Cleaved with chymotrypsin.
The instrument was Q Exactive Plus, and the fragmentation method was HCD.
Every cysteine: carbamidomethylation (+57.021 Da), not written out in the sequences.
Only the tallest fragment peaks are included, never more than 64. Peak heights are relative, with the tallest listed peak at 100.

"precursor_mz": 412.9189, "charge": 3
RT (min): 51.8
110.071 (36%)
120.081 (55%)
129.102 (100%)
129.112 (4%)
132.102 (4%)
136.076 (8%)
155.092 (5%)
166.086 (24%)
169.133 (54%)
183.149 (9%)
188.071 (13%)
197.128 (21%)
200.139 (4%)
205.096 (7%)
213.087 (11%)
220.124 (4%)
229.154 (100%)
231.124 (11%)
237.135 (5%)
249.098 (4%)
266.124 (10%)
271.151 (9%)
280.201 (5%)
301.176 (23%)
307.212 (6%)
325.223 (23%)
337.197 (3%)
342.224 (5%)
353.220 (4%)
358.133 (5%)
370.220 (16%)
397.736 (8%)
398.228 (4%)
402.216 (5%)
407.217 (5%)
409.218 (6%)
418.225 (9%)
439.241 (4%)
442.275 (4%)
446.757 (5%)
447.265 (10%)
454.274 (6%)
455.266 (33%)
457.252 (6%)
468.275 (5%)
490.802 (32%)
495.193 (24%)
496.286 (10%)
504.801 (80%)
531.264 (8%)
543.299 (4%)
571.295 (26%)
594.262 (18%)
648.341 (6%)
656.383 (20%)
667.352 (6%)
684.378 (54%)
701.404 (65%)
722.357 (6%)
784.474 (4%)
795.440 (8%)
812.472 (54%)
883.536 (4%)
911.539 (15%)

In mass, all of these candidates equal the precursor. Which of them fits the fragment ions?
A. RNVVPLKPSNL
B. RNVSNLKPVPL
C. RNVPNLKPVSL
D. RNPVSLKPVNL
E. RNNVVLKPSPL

Answer: B
How many b and y ions match? 3 for A, 10 for B, 3 for C, 4 for D and 4 for E.

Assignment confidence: 99%
Labelled peaks:
y2 229.154
b9^2 504.801
b6 684.378
internal PV-CO 169.133
b7 812.472
b8^2 455.266
b5 571.295
internal KPV 325.223
internal PV 197.128
a6 656.383
b3 370.220
b9-NH3^2 496.286
b2 271.151
b7-NH3 795.440
b7-H2O^2 397.736
b4 457.252
b6-NH3 667.352
a3 342.224
b8-NH3^2 446.757
y1 132.102
a7 784.474
a5 543.299
b4-H2O^2 220.124
b7-NH3^2 398.228
b4-H2O 439.241
a1 129.112